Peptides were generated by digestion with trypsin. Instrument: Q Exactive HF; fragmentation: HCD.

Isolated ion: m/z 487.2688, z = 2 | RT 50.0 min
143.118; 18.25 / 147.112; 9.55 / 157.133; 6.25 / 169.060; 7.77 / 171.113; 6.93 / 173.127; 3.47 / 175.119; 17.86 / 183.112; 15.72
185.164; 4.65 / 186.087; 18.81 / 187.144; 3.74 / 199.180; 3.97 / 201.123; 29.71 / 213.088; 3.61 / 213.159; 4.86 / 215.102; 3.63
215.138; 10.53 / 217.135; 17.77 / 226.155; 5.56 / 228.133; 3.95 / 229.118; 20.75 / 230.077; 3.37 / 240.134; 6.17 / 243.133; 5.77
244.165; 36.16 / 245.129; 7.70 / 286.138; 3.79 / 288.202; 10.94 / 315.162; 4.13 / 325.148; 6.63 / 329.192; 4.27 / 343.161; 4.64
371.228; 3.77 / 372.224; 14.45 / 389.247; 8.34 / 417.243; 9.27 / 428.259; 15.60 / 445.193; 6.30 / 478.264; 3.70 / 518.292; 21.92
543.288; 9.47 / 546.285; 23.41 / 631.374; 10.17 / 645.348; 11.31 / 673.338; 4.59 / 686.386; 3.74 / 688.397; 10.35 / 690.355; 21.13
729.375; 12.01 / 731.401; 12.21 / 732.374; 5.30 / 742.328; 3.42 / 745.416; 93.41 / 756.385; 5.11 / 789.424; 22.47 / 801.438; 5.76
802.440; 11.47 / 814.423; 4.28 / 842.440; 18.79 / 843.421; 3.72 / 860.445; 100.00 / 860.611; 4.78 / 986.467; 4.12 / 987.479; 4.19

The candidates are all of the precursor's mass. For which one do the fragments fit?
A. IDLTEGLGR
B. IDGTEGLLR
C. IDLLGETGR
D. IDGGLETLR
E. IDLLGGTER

IDGGLETLR, choice D.

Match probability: 99%
Fragment assignments: 143.118 internal GL-CO; 171.113 internal GL; 175.119 y1; 187.144 internal TL-CO; 201.123 a2; 215.138 internal TL; 228.133 internal GGL; 229.118 b2; 230.077 internal DGG; 243.133 internal LE; 286.138 b3; 288.202 y2; 325.148 b4-H2O; 343.161 b4; 372.224 y3-NH3; 389.247 y3; 478.264 parent-H2O²⁺; 518.292 y4; 631.374 y5; 688.397 y6; 745.416 y7; 842.440 y8-H2O; 843.421 y8-NH3; 860.445 y8